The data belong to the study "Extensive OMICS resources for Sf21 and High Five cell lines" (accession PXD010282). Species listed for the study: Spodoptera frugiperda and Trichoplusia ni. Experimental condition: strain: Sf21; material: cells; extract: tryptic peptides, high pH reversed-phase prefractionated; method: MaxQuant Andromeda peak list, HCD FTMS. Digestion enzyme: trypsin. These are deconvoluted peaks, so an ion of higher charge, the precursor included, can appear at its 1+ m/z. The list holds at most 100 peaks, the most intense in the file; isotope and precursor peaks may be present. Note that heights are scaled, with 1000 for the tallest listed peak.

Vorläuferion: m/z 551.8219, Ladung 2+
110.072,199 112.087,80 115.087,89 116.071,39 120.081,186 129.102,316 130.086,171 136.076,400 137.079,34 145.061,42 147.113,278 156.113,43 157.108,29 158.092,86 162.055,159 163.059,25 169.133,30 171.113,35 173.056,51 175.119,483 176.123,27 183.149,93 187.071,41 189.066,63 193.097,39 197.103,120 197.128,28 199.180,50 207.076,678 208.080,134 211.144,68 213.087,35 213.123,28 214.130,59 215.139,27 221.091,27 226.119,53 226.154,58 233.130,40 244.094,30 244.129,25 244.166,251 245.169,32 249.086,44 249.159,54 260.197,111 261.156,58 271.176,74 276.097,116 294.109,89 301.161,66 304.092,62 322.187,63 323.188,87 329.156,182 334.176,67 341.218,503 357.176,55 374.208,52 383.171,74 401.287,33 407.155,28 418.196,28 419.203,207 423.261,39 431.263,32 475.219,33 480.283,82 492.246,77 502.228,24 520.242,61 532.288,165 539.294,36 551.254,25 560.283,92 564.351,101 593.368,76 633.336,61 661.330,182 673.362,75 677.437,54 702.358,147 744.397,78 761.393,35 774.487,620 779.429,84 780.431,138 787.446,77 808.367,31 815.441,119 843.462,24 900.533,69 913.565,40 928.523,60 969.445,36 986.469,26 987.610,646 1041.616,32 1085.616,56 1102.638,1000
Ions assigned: 175.119 = y1, 401.287 = y3, 564.351 = y4, 677.437 = y5, 774.487 = y6, 987.610 = y8, 173.056 = b2, 329.156 = b3, 539.294 = b5, 702.358 = b6, 815.441 = b7, 928.523 = b8, 157.108 = y1-H2O, 158.092 = y1-NH3, 271.176 = y2-NH3, 913.565 = y7-NH3, 145.061 = a2, 301.161 = a3, 787.446 = a7, 900.533 = a8, 1102.638 = prec, 374.208 = int. PLY, 112.087 = Imm-R-NH3, 136.076 = Imm-Y, 137.079 = Imm-Y iso1, 176.123 = y1 iso1
Possible sequences:
  DGRPLYILR, very high, 99%
Formula: C50H83N15O13; Theoretical neutral mass: 1101.6295 Da; Matched intensity: 41%; Cleavages seen: 8 of 8; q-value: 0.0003; Neutral mass: 1101.629 Da; Stretches of unproven order: none